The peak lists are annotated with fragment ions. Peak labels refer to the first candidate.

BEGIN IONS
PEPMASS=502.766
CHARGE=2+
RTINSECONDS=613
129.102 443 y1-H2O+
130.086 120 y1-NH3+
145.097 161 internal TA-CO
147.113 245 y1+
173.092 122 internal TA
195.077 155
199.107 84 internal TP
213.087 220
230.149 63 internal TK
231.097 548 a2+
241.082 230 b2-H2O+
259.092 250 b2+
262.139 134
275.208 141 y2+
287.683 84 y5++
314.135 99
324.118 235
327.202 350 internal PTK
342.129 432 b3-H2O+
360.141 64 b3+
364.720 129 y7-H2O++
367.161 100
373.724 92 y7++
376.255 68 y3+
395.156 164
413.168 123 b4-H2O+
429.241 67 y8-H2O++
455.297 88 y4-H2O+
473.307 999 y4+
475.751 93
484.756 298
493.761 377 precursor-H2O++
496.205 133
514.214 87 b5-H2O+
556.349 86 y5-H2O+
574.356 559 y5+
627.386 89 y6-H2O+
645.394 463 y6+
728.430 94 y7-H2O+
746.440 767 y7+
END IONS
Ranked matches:
1) EETATPTKK	99%
Chemical formula: C42H73N11O17 | Calculated monoisotopic mass: 1003.5186 Da | Share of listed intensity explained: 82% | Bond coverage: 7 of 8 | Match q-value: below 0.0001 | Protein match: Pre-mRNA-processing factor 39 isoform X1 (LOC113504863, A0A7E5WSK8) | Residues: 262-270 | Taxon: Trichoplusia ni | Observed mass: 1003.517 Da | Residues whose order the peaks leave open: none

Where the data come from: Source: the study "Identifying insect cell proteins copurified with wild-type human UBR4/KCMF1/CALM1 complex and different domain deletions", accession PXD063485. The specimen is from Trichoplusia ni. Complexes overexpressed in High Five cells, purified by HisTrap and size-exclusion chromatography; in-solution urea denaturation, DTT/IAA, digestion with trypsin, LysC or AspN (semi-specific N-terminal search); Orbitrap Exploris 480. The sample: strain: High Five cells; material: purified recombinant human UBR4/KCMF1/CALM1 complex with copurified insect proteins; extract: HisTrap affinity and size-exclusion purification. Cleavage enzyme: trypsin. These are HCD spectra acquired on Orbitrap Exploris 480.